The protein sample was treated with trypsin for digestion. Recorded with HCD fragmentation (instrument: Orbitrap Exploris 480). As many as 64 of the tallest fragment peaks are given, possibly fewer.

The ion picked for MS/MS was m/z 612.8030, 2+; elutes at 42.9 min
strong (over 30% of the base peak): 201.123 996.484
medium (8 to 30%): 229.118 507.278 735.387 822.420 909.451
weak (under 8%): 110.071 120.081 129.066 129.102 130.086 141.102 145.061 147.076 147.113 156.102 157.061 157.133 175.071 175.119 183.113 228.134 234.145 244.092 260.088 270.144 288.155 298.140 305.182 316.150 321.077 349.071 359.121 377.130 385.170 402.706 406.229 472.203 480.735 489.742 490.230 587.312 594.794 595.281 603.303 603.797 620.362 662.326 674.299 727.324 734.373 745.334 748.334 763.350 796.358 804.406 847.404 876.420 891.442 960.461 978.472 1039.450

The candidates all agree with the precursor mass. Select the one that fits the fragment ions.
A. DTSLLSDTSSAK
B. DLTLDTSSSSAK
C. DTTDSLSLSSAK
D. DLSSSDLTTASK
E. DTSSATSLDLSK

DLSSSDLTTASK, option D.

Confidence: 0.99
Peak labels:
| m/z | ion |
|---|---|
| 147.113 | y1 |
| 234.145 | y2 |
| 305.182 | y3 |
| 406.229 | y4 |
| 507.278 | y5 |
| 620.362 | y6 |
| 735.387 | y7 |
| 822.420 | y8 |
| 909.451 | y9 |
| 996.484 | y10 |
| 229.118 | b2 |
| 316.150 | b3 |
| 129.102 | y1-H2O |
| 130.086 | y1-NH3 |
| 804.406 | y8-H2O |
| 402.706 | y8-H2O^2 |
| 891.442 | y9-H2O |
| 978.472 | y10-H2O |
| 489.742 | y10-H2O^2 |
| 490.230 | y10-NH3^2 |
| 298.140 | b3-H2O |
| 385.170 | b4-H2O |
| 472.203 | b5-H2O |
| 201.123 | a2 |
| 288.155 | a3 |
| 603.797 | parent-H2O^2 |
| 147.076 | SS-CO internal |
| 157.061 | SS-H2O internal |
| 175.071 | SS internal |
| 377.130 | SSSD internal |